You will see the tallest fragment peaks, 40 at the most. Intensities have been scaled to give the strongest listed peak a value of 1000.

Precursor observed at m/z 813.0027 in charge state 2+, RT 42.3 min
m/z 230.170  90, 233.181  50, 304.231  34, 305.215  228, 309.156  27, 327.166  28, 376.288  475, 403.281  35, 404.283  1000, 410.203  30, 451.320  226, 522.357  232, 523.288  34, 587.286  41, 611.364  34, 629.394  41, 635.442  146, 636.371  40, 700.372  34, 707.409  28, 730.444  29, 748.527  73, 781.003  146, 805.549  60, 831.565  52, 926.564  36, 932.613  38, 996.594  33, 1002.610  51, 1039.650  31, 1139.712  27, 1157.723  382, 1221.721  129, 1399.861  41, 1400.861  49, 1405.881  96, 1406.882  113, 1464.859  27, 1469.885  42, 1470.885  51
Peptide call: [TMTpro]-VPGATM[Oxidation]LLAK[TMTpro]
Certainty: 0.99
Formula: C61[13C]14H131N13[15N]4O19S
Theoretical neutral mass: 1623.9879 Da
Precursor mass error: +1.8 ppm
Matched intensity: 77%
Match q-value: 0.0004
Species: Homo sapiens
Neutral mass: 1623.991 Da
Order taken from the database: P2-A4
Identified fragments: 404.283 [b1], 376.288 [a1], 1157.723 [y9-CH4SO], 522.357 [y2], 305.215 [tag ion], 451.320 [y1], 635.442 [y3], 781.003 [prec-CH4SO++], 1221.721 [y9], 748.527 [y4], 831.565 [y5-CH4SO], 587.286 [internal PGATM[Oxidation]L], 629.394 [b4], 932.613 [y6-CH4SO], 926.564 [b7-CH4SO], 611.364 [y9++], 1039.650 [b8-CH4SO], 730.444 [b5], 327.166 [internal PGAT]

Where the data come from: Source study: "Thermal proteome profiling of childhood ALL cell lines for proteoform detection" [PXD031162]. The origin of the sample is Homo sapiens. Sample conditions: material: cells; health: childhood B cell precursor acute lymphoblastic leukemia; extract: soluble protein after heat treatment; fraction: 56. Proteins were cut into peptides with trypsin. The fragmentation method was HCD, and the measurements were made on Q Exactive HF.